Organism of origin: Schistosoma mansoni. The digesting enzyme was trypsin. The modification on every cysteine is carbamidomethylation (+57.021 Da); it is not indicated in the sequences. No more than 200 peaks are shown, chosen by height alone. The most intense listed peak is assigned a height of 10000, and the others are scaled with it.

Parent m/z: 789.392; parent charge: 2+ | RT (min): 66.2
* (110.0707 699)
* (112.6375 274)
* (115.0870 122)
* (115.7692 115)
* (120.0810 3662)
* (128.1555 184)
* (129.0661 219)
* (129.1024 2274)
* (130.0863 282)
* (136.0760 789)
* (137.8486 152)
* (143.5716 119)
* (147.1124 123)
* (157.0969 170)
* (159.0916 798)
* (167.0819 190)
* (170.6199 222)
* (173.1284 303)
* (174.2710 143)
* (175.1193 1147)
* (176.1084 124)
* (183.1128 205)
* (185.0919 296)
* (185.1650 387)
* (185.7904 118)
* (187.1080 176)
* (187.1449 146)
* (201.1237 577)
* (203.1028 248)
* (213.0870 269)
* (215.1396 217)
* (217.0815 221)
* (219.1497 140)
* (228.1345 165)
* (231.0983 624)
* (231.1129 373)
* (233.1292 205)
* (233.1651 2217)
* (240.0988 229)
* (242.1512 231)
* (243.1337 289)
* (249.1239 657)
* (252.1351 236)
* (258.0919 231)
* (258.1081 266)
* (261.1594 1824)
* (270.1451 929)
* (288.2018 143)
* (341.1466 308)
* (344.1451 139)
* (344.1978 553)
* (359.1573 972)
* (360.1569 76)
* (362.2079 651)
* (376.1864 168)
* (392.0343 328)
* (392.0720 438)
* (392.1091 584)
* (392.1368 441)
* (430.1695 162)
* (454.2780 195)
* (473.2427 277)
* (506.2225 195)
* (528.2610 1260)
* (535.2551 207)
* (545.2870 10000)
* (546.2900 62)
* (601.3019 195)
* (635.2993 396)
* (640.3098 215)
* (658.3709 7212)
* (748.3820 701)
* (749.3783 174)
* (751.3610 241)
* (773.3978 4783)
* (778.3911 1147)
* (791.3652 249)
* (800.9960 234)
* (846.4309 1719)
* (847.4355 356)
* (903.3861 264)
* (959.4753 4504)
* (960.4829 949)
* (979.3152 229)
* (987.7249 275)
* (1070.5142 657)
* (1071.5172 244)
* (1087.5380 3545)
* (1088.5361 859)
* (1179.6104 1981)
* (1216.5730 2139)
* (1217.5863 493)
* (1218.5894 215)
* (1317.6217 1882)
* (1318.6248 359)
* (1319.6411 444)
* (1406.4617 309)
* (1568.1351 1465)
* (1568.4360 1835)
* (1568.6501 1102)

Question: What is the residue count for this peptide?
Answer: 12 amino acid residues.

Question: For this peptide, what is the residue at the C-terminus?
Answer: The residue is arginine (R).

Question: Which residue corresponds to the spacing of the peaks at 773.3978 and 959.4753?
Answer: The spacing of 186.0775 matches tryptophan (W), whose residue mass is 186.0793.

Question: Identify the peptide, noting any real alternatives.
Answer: IFTEQWDIPCLR (99%)

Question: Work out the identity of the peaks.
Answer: 120.0810 -> F immonium | 159.0916 -> W immonium | 175.1193 -> y1 | 203.1028 -> TE-28 internal | 213.0870 -> TE-18 internal | 231.0983 -> TE internal | 231.1129 -> FT-18 internal | 233.1651 -> a2 | 240.0988 -> EQ-18 internal | 249.1239 -> FT internal | 258.0919 -> PC internal | 258.1081 -> EQ internal | 261.1594 -> b2 | 288.2018 -> y2 | 341.1466 -> TEQ-18 internal | 344.1978 -> b3-18 | 359.1573 -> TEQ internal | 360.1569 -> TEQ internal isotope | 362.2079 -> b3 | 430.1695 -> QWD internal | 473.2427 -> b4-18 | 506.2225 -> FTEQ internal | 528.2610 -> y4-17 | 545.2870 -> y4 | 546.2900 -> y4 isotope | 601.3019 -> b5-18 | 658.3709 -> y5 | 773.3978 -> y6 | 903.3861 -> b7-17 | 959.4753 -> y7 | 960.4829 -> y7 isotope | 1070.5142 -> y8-17 | 1071.5172 -> y8-17 isotope | 1087.5380 -> y8 | 1088.5361 -> y8 isotope | 1216.5730 -> y9 | 1217.5863 -> y9 isotope | 1218.5894 -> y9 2nd isotope | 1317.6217 -> y10 | 1318.6248 -> y10 isotope

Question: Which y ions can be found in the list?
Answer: y1, y2, y4, y5, y6, y7, y8, y9 and y10.

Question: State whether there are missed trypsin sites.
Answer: There are none.

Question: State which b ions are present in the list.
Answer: b2 and b3.

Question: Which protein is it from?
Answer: Ubiquitin-specific peptidase 9X (C19 family) (A0A3Q0KQ99), residues 109 to 120; it is shared, with other genes numbering 1.